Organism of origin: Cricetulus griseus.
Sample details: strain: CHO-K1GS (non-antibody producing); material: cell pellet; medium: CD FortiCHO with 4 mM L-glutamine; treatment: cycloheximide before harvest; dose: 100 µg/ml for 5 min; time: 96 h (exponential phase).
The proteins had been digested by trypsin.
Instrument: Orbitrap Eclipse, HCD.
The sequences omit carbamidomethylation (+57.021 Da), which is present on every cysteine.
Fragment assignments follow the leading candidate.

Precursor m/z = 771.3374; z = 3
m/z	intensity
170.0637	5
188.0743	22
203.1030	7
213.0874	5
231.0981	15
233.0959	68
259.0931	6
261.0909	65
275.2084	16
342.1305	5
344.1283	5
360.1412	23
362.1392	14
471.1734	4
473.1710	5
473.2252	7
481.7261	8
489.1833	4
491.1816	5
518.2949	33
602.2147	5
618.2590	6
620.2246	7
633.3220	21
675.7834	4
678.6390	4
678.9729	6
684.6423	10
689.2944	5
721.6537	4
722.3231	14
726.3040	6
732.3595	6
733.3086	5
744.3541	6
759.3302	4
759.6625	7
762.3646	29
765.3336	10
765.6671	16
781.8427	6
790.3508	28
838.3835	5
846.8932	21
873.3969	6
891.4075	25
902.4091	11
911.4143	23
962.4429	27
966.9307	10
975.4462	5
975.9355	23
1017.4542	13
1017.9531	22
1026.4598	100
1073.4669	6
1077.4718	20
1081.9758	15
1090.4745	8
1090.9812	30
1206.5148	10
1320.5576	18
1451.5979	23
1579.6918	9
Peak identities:
* 275.2084 = y2
* 518.2949 = y5
* 633.3220 = y6
* 762.3646 = y7
* 891.4075 = y8
* 962.4429 = y9
* 481.7261 = y9++
* 1077.4718 = y10
* 1206.5148 = y11
* 1320.5576 = y12
* 1451.5979 = y13
* 726.3040 = y13++
* 1579.6918 = y14
* 790.3508 = y14++
* 846.8932 = y15++
* 911.4143 = y16++
* 975.9355 = y17++
* 1026.4598 = y18++
* 684.6423 = y18+++
* 1090.9812 = y19++
* 261.0909 = b2
* 362.1392 = b3
* 491.1816 = b4
* 620.2246 = b5
* 733.3086 = b6
* 675.7834 = b11++
* 744.3541 = y7-H2O
* 873.3969 = y8-H2O
* 781.8427 = y14-NH3++
* 838.3835 = y15-NH3++
* 902.4091 = y16-H2O++
* 966.9307 = y17-H2O++
* 1017.4542 = y18-H2O++
* 1017.9531 = y18-NH3++
* 1081.9758 = y19-H2O++
* 344.1283 = b3-H2O
* 473.1710 = b4-H2O
* 602.2147 = b5-H2O
* 233.0959 = a2
* 765.3336 = prec-H2O+++
* 765.6671 = prec-NH3+++
* 203.1030 = int. ET-CO
* 213.0874 = int. ET-H2O
* 231.0981 = int. ET
* 259.0931 = int. EE
* 342.1305 = int. ETE-H2O
* 360.1412 = int. ETE
* 473.2252 = int. TEEI
* 489.1833 = int. ETEE
Likeliest peptide: METEEIKMNEDAEEDGGEKK
Confidence: 99%
PTMs: none | Precursor error: +3.1 ppm | Share of listed intensity explained: 89% | Bonds covered: 16 of 19 | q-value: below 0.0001 | Protein match: High-mobility group nucleosome binding domain 5 (Hmgn5, G3I1P6) | Protein positions: 93-112 | Organism: Cricetulus griseus | Residues the ladder does not order: G16-E18